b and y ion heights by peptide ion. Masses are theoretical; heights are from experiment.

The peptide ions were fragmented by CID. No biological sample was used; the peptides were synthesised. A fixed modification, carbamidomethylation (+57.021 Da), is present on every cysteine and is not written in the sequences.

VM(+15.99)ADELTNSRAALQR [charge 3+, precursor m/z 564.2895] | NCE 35
  1275.60 : 1 b12
  915.51 : 1 y8
  890.39 : 1 b8
  801.47 : 1 y7
  796.40 : 11 y14^2
  776.35 : 1 b7
  758.87 : 1 b14^2
  722.88 : 100 y13^2
  694.85 : 1 b13^2
  687.36 : 15 y12^2
  675.30 : 1 b6
  638.30 : 1 b12^2
  629.85 : 7 y11^2
  602.78 : 1 b11^2
  558.34 : 3 y5
  508.78 : 5 y9^2
  487.30 : 1 y4
  458.26 : 1 y8^2
  433.18 : 1 b4
  416.26 : 1 y3
  401.24 : 1 y7^2
  357.72 : 1 y6^2
  318.15 : 2 b3
  303.18 : 1 y2
  247.11 : 5 b2
  244.15 : 1 y4^2
  208.63 : 1 y3^2
  175.12 : 1 y1

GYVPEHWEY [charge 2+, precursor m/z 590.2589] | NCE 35
  998.44 : 21 b8
  959.43 : 7 y7
  869.39 : 2 b7
  860.36 : 100 y6
  763.30 : 1 y5
  683.31 : 1 b6
  634.26 : 1 y4
  561.75 : 1 y8^2
  546.26 : 1 b5
  499.72 : 8 b8^2
  497.20 : 1 y3
  480.22 : 17 y7^2
  435.20 : 1 b7^2
  430.68 : 10 y6^2
  417.21 : 1 b4
  320.16 : 27 b3
  311.12 : 1 y2
  221.09 : 19 b2
  182.08 : 5 y1

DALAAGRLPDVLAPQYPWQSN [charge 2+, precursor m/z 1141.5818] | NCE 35
  1935.01 : 1 b18
  1911.97 : 1 y17
  1840.93 : 1 y16
  1783.91 : 1 y15
  1748.93 : 1 b17
  1651.88 : 18 b16
  1627.81 : 2 y14
  1514.73 : 6 y13
  1488.82 : 6 b15
  1417.67 : 1 y12
  1360.76 : 1 b14
  1302.65 : 1 y11
  1263.71 : 100 b13
  1203.58 : 8 y10
  1192.67 : 25 b12
  1090.50 : 25 y9
  1084.07 : 5 y20^2
  1079.58 : 14 b11
  1075.56 : 10 b20^2
  1048.55 : 1 y19^2
  1032.04 : 5 b19^2
  1019.46 : 90 y8
  992.01 : 3 y18^2
  980.52 : 3 b10
  968.01 : 1 b18^2
  956.49 : 3 y17^2
  922.41 : 1 y7
  920.97 : 1 y16^2
  892.46 : 1 y15^2
  865.49 : 2 b9
  826.44 : 1 b16^2
  794.35 : 8 y6
  768.44 : 8 b8
  655.35 : 4 b7
  632.36 : 2 b13^2
  631.28 : 14 y5
  540.30 : 1 b11^2
  534.23 : 1 y4
  499.25 : 1 b6
  442.23 : 1 b5
  371.19 : 1 b4
  348.15 : 1 y3

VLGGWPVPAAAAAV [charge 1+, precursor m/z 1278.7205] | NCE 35
  1179.65 : 5 y13
  1161.64 : 100 b13
  1090.60 : 64 b12
  1066.57 : 42 y12
  1019.57 : 55 b11
  1009.55 : 11 y11
  952.53 : 21 y10
  948.53 : 30 b10
  877.49 : 26 b9
  806.46 : 3 b8
  766.45 : 68 y9
  709.40 : 20 b7
  669.39 : 1 y8
  610.33 : 7 b6
  570.32 : 71 y7
  513.28 : 4 b5

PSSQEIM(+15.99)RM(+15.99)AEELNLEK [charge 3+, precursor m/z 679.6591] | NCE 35
  1534.69 : 1 b13
  1421.60 : 1 b12
  1292.56 : 1 b11
  1163.52 : 1 b10
  1092.52 : 4 y9
  1092.48 : 4 b9
  970.46 : 75 y16^2
  945.93 : 19 b16^2
  945.49 : 19 y8
  945.45 : 19 b8
  926.94 : 100 y15^2
  883.43 : 16 y14^2
  881.41 : 9 b15^2
  874.45 : 18 y7
  824.87 : 14 b14^2
  819.40 : 27 y13^2
  789.34 : 5 b7
  767.85 : 7 b13^2
  754.88 : 33 y12^2
  745.41 : 16 y6
  711.31 : 12 b12^2
  698.33 : 12 y11^2
  646.78 : 19 b11^2
  642.31 : 6 b6
  624.82 : 19 y10^2
  616.37 : 11 y5
  582.26 : 12 b10^2
  546.77 : 7 y9^2
  546.74 : 7 b9^2
  529.23 : 8 b5
  503.28 : 4 y4
  473.25 : 4 y8^2
  473.23 : 4 b8^2
  437.73 : 1 y7^2
  400.18 : 4 b4
  389.24 : 4 y3
  373.21 : 1 y6^2
  276.16 : 3 y2
  272.12 : 2 b3

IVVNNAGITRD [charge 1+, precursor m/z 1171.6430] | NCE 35
  1058.56 : 4 y10
  1038.61 : 100 b10
  959.49 : 7 y9
  882.50 : 3 b9
  860.42 : 7 y8
  781.46 : 4 b8
  746.38 : 12 y7
  668.37 : 3 b7
  632.34 : 16 y6
  611.35 : 4 b6
  561.30 : 6 y5
  540.31 : 2 b5
  504.28 : 2 y4
  426.27 : 1 b4
  391.19 : 2 y3

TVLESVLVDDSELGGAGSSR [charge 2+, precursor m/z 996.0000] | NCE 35
  1816.88 : 1 b19
  1790.88 : 1 y18
  1729.85 : 3 b18
  1677.79 : 1 y17
  1642.82 : 4 b17
  1585.80 : 11 b16
  1548.75 : 7 y16
  1514.76 : 3 b15
  1461.72 : 5 y15
  1457.74 : 8 b14
  1400.72 : 13 b13
  1362.65 : 43 y14
  1287.63 : 8 b12
  1249.57 : 53 y13
  1158.59 : 7 b11
  1150.50 : 100 y12
  1071.56 : 8 b10
  1035.47 : 23 y11
  956.53 : 8 b9
  945.48 : 2 y19^2
  920.44 : 21 y10
  895.94 : 13 y18^2
  841.50 : 16 b8
  839.40 : 3 y17^2
  833.41 : 16 y9
  742.43 : 10 b7
  731.36 : 1 y15^2
  704.37 : 43 y8
  681.83 : 1 y14^2
  629.35 : 9 b6
  625.29 : 2 y13^2
  591.28 : 61 y7
  534.26 : 28 y6
  530.28 : 1 b5
  518.24 : 1 y11^2
  477.24 : 8 y5
  443.25 : 3 b4
  406.20 : 20 y4
  349.18 : 4 y3
  314.21 : 1 b3

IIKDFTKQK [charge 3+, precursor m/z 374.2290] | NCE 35
  894.50 : 1 y7
  846.51 : 1 b7
  766.41 : 10 y6
  718.41 : 1 b6
  651.38 : 2 y5
  617.37 : 1 b5
  504.31 : 74 y4
  504.30 : 74 y8^2
  487.79 : 2 b8^2
  470.30 : 12 b4
  447.76 : 100 y7^2
  423.76 : 1 b7^2
  403.27 : 3 y3
  383.71 : 3 y6^2
  359.71 : 1 b6^2
  355.27 : 1 b3
  326.19 : 33 y5^2
  275.17 : 1 y2
  252.66 : 1 y4^2
  227.18 : 8 b2
  202.14 : 1 y3^2
  178.14 : 1 b3^2
  147.11 : 1 y1